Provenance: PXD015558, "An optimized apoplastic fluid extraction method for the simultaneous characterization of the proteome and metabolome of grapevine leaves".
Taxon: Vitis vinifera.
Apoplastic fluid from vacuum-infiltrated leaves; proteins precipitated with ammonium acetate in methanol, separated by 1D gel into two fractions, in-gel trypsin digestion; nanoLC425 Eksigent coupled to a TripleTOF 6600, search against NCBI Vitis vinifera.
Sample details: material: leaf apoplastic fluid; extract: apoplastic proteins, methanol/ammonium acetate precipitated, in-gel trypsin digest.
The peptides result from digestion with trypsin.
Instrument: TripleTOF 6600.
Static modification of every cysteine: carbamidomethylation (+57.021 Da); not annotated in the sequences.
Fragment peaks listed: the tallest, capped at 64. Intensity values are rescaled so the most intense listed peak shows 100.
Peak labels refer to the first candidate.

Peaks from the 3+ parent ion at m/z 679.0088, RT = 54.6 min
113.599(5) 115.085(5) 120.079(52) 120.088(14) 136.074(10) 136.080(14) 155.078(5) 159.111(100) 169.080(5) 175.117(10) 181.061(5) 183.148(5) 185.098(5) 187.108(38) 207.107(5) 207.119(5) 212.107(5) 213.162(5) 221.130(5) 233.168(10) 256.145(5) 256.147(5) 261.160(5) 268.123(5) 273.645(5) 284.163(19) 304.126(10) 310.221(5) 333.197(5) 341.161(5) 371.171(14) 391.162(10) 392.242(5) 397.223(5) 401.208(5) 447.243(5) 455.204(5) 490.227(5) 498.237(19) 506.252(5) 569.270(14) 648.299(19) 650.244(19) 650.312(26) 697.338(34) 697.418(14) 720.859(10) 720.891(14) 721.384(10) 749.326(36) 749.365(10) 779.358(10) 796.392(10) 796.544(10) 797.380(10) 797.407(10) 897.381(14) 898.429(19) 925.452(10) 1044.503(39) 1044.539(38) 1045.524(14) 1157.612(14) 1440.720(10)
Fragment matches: a2+ (159.11), F immonium (120.08), b2+ (187.11), y10+ (1044.54), y7+ (697.34), y4+ (498.24), SPW internal (371.17), y5+ (569.27), y11+ (1157.61), y1+ (175.12), y13++ (720.86), y8-NH3+ (779.36), y8+ (796.39), y8+ isotope (797.41), y13+ (1440.72), IF internal (261.16), PWI internal (397.22), b5-H2O+ (490.23)
Call: SVSSFSPWIFTVGAAAHDR (confidence 0.99)
Mods: none
Elemental formula: C93H135N25O27
Calculated monoisotopic mass: 2033.9959 Da
Matched intensity: 45%
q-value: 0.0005
Measured neutral mass: 2034.005 Da